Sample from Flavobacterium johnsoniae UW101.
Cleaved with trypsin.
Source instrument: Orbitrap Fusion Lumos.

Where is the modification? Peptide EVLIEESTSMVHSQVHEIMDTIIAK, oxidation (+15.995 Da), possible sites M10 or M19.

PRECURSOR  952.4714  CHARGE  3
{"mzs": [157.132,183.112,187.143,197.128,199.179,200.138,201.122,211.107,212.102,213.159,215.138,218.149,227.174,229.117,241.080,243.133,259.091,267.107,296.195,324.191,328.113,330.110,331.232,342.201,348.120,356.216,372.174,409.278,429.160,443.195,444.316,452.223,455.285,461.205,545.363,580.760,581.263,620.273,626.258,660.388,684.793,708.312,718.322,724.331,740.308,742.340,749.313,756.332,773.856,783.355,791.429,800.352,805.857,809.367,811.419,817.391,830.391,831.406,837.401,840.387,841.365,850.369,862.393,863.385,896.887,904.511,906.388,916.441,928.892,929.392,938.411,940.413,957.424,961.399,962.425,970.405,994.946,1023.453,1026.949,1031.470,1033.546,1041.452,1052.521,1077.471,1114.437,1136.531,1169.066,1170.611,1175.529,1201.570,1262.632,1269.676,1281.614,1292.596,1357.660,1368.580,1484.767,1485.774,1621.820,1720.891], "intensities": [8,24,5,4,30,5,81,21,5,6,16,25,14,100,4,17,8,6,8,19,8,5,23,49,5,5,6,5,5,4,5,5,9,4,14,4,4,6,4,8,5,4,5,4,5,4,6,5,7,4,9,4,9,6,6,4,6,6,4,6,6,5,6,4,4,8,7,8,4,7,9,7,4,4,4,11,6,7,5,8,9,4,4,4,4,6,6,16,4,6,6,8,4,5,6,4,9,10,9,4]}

Site: M10. Peptide: EVLIEESTSM[Oxidation]VHSQVHEIMDTIIAK. Take y7 at 791.429, y10 at 1170.611 and y13 at 1484.767: this evidence fits M10 and not M19.

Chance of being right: 99%
Peak identities: 187.143 [int(TI-CO)] | 197.128 [int(TI-H2O)] | 199.179 [int(LI-CO)] | 200.138 [y2-H2O] | 201.122 [a2] | 211.107 [b2-H2O] | 213.159 [int(VL)] | 215.138 [int(TI)] | 218.149 [y2] | 227.174 [int(LI)] | 229.117 [b2] | 241.080 [int(EE-H2O)] | 243.133 [int(IE)] | 259.091 [int(EE)] | 267.107 [int(HE)] | 324.191 [b3-H2O] | 330.110 [int(MDT-H2O)] | 331.232 [y3] | 342.201 [b3] | 348.120 [int(MDT)] | 356.216 [int(LIE)] | 372.174 [int(IEE)] | 444.316 [y4] | 452.223 [int(VHSQ)] | 455.285 [b4] | 461.205 [int(IMDT)] | 545.363 [y5] | 660.388 [y6] | 791.429 [y7] | 811.419 [y14++] | 904.511 [y8] | 1033.546 [y9] | 1170.611 [y10] | 1269.676 [y11] | 1484.767 [y13] | 1485.774 [y13 iso1] | 1621.820 [y14] | 1720.891 [y15]